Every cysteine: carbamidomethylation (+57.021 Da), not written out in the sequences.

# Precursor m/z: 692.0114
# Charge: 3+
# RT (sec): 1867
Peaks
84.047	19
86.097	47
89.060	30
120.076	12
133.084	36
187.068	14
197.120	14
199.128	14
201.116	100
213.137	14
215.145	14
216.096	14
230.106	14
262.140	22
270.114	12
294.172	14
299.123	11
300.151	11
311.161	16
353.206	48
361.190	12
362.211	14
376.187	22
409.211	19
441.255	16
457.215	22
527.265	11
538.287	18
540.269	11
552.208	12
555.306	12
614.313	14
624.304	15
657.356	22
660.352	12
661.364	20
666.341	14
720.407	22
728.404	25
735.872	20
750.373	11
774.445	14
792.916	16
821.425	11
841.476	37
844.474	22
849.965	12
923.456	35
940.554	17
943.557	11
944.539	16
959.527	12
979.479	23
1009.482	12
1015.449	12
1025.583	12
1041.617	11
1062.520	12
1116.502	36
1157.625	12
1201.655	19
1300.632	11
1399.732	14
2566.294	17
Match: DIFDIAVALHNDNNLFDK
P(correct): 99%
PTMs: none
Precursor error: -2.1 ppm
Explained intensity: 22%
Bond coverage: 10 of 17
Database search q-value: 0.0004
Residues the ladder does not order: D1-I2, D4-I5, A8-L9, N11-D12, N13-L15, D17-K18
Labelled peaks:
immonium L/I: 86.097
y2: 262.140
DIA internal: 300.151
b3: 376.187
y3: 409.211
y13++: 735.872
y6: 750.373
y16++: 923.456
y8: 979.479
y9: 1116.502
y11: 1300.632
y12: 1399.732

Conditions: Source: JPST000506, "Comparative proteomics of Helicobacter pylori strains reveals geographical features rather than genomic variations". Sample conditions: organism: Helicobacter pylori. The protease used was trypsin.